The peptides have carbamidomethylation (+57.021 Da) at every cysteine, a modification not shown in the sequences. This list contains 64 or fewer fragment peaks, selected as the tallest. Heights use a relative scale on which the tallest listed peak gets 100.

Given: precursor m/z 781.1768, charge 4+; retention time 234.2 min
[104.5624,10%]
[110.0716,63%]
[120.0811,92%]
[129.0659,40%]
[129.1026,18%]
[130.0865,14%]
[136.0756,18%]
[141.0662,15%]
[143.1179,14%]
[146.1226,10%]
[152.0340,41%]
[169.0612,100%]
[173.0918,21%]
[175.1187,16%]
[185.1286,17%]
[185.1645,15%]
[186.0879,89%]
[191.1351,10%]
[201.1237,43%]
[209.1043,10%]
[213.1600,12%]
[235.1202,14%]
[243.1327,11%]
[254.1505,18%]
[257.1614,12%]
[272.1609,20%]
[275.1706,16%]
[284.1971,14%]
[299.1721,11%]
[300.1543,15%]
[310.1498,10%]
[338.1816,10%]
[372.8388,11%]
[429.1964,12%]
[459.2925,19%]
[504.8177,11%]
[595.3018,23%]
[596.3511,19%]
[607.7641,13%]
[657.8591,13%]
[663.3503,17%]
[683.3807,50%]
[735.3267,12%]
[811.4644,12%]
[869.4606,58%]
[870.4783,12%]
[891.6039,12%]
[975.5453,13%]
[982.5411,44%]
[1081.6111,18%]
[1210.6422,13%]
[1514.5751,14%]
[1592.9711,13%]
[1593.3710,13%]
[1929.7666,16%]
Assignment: GQLNIHPGPGGSLTAVLADIEVIWSHAIQK, probability 90%
Elemental formula: C141H225N39O41
Monoisotopic mass: 3120.6720 Da
Error: +1.9 ppm
Share of listed intensity explained: 62%
Bond coverage: 11 of 29
Source protein: Actin-related protein 8 (ACTR8, Q9H981)
Observed mass: 3120.678 Da
Order taken from the database: G1-Q2, N4-H6, P7-I20, A27-I28, Q29-K30
Fragment annotation: Imm-H = 110.0716, y1-H2O+ = 129.1026, y1-NH3+ = 130.0865, b2-NH3+ = 169.0612, int(TA) = 173.0918, int(LA) = 185.1286, int(VL-CO) = 185.1645, b2+ = 186.0879, int(SL) = 201.1237, int(HA) = 209.1043, int(VL) = 213.1600, int(HP) = 235.1202, int(IE) = 243.1327, int(TAV-H2O) = 254.1505, y2-H2O+ = 257.1614, int(TAV) = 272.1609, y2+ = 275.1706, int(AVL) = 284.1971, b3+ = 299.1721, int(LAD) = 300.1543, int(ADIE) = 429.1964, y4+ = 459.2925, y5+ = 596.3511, b6+ = 663.3503, y6+ = 683.3807, y7+ = 869.4606, y8+ = 982.5411, y9+ = 1081.6111, y10+ = 1210.6422

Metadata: The material is from Homo sapiens. Experimental condition: strain: HUVEC (primary human umbilical vein endothelial cells); material: endothelial cells; treatment: interleukin 1-beta; extract: nuclear protein fraction; method: label-free DDA, Q Exactive. The protease used was trypsin. Fragmented using HCD.